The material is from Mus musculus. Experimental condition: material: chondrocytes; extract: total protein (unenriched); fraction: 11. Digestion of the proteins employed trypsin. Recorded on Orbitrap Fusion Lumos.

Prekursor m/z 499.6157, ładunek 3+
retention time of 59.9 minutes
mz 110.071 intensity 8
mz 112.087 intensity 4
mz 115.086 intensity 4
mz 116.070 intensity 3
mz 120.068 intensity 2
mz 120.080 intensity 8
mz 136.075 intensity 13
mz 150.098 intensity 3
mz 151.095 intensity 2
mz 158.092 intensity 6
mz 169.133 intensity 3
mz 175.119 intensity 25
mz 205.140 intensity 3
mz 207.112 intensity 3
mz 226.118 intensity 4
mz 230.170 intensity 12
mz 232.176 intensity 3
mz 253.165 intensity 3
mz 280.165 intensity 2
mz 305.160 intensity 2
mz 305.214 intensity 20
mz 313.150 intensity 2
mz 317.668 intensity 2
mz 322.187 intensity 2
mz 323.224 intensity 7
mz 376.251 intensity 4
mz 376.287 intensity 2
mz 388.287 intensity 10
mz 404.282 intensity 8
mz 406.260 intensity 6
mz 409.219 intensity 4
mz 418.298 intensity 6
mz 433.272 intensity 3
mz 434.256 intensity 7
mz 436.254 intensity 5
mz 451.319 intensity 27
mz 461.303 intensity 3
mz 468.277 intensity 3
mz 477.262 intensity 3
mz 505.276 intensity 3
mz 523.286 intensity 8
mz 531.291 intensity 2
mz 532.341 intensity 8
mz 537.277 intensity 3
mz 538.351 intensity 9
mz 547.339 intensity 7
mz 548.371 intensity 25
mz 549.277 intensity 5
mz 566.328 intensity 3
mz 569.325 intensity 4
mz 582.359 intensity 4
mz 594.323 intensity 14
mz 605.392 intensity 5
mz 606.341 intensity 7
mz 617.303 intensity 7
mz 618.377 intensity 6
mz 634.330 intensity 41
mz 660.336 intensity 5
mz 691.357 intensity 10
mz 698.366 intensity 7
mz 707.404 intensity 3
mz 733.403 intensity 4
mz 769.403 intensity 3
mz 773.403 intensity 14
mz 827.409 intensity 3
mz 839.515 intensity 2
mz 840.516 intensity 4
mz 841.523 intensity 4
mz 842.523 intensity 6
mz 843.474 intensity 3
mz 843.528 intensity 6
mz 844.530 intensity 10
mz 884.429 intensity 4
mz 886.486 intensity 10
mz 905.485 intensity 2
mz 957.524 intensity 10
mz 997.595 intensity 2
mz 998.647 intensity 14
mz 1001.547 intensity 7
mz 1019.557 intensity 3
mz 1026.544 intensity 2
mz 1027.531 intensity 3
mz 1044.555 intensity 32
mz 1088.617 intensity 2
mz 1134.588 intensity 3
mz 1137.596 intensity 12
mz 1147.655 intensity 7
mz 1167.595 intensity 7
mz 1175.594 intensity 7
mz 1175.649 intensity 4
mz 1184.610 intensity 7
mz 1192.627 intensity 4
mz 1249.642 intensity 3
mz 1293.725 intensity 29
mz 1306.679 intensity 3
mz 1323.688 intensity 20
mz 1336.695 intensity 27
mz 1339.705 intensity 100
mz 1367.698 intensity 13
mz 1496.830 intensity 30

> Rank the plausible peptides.
* (tmtpro)-MSAIRPQSFR	0.99

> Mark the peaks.
y5 (634.330) | y9-NH3 (1044.555) | prec (1496.830) | y1 (175.119) | cleaved tag (305.214) | y6-NH3 (773.403) | b3 (594.323) | y8-NH3 (957.524) | y7-NH3 (886.486) | b2 (523.286) | imm. F (120.080) | a8 (1147.655) | y5-NH3 (617.303) | y1-NH3 (158.092) | b1 (436.254) | b8 (1175.649) | y3 (409.219) | imm. R-NH3 (112.087) | a3 (566.328) | b2-H2O (505.276) | y4 (537.277) | b4 (707.404) | y2 (322.187) | y9++ (531.291) | internal PQS (313.150) | y5++ (317.668) | b7 (1088.617) | y2-NH3 (305.160)

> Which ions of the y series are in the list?
y1, y2, y3, y4, y5 and y9.

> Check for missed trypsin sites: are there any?
It has none.